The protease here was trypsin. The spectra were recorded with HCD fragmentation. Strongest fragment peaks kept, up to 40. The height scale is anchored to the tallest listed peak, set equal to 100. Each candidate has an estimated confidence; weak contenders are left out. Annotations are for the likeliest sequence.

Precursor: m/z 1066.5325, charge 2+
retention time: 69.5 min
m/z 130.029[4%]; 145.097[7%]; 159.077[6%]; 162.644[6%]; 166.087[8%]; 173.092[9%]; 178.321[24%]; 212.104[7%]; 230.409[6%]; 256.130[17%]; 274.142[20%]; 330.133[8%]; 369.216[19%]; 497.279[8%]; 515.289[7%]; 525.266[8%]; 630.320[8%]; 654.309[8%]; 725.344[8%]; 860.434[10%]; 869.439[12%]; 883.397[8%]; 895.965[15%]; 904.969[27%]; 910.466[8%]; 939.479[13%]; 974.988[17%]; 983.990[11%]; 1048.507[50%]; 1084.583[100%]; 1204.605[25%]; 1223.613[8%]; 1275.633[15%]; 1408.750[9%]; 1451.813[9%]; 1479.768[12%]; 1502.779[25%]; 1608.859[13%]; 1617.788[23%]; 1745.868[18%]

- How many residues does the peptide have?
  It has 22 residues.

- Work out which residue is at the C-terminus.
  Phenylalanine (F).

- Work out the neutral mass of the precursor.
  2131.050 Da [(m/z − 1.00728) × 2].

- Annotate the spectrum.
  y1 +F at 166.087; y11 at 1048.507; y12 +R at 1204.605; y13 +A at 1275.633; y16 +GGL at 1502.779; y17 +D at 1617.788; y18 +Q at 1745.868; b2 +TA at 173.092; b3 +T at 274.142; b5 +LQ at 515.289; b6 +D at 630.320; b11 at 1084.583; b15 at 1408.750; b16 +A at 1479.768; b17 +E at 1608.859; b18(2+) +E at 869.439; b19(2+) +A at 904.969; b21(2+) +SA at 983.990; b3-H2O at 256.130; b4-H2O at 369.216; b5-H2O at 497.279; b10-H2O at 910.466; b18-H2O(2+) at 860.434; b19-H2O(2+) at 895.965; b20-H2O(2+) at 939.479; b21-H2O(2+) at 974.988; a2 at 145.097; a16 at 1451.813; internal AS at 159.077; internal PGG at 212.104; internal AEE at 330.133

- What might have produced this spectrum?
  TATLQDGGLARPGGLAEEASAF
How sure: 99%

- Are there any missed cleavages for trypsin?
  Zero.